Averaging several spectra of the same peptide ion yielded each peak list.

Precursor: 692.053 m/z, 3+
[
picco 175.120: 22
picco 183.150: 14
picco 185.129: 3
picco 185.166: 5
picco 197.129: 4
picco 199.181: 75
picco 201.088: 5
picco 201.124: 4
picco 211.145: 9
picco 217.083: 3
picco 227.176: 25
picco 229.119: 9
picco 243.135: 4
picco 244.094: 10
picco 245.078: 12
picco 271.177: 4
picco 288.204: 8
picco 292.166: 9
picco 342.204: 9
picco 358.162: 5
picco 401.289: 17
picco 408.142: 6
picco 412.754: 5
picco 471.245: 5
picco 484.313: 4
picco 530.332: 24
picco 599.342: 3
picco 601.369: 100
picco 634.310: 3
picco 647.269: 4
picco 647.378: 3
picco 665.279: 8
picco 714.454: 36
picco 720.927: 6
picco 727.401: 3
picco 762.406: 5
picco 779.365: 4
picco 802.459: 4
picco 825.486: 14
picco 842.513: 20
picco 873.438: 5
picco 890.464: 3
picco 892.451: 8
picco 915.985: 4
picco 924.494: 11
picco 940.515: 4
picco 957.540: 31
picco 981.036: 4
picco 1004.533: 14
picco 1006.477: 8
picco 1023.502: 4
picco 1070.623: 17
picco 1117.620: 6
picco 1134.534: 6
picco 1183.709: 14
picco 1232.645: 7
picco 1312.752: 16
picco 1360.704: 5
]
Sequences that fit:
1. LLDEYKELLDQIAELLR | firm
PTMs: none
Intensity explained: 88%
Cleavages seen: 16 of 16
Fragment ions: y1 at 175.120; int(IA) at 185.129; a2 at 199.181; int(AE) at 201.088; int(LD-CO) at 201.124; int(DE-CO) at 217.083; b2 at 227.176; int(LD) at 229.119; int(EL) at 243.135; int(DQ) at 244.094; int(DE) at 245.078; y2-NH3 at 271.177; y2 at 288.204; int(YK) at 292.166; b3 at 342.204; int(LDE) at 358.162; y3 at 401.289; int(DEY) at 408.142; y7-H2O++ at 412.754; b4 at 471.245; int(KELL) at 484.313; y4 at 530.332; y5 at 601.369; b5 at 634.310; y6 at 714.454; y12++ at 720.927; b6 at 762.406; y13++ at 802.459; y7-NH3 at 825.486; y7 at 842.513; b7-H2O at 873.438; y15-NH3++ at 915.985; y15++ at 924.494; y8-NH3 at 940.515; y8 at 957.540; y16++ at 981.036; b8 at 1004.533; y9 at 1070.623; b9 at 1117.620; y10 at 1183.709; b10 at 1232.645; y11 at 1312.752; b11 at 1360.704

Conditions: Sample source (organism): Escherichia coli. Precursor fragmentation: HCD.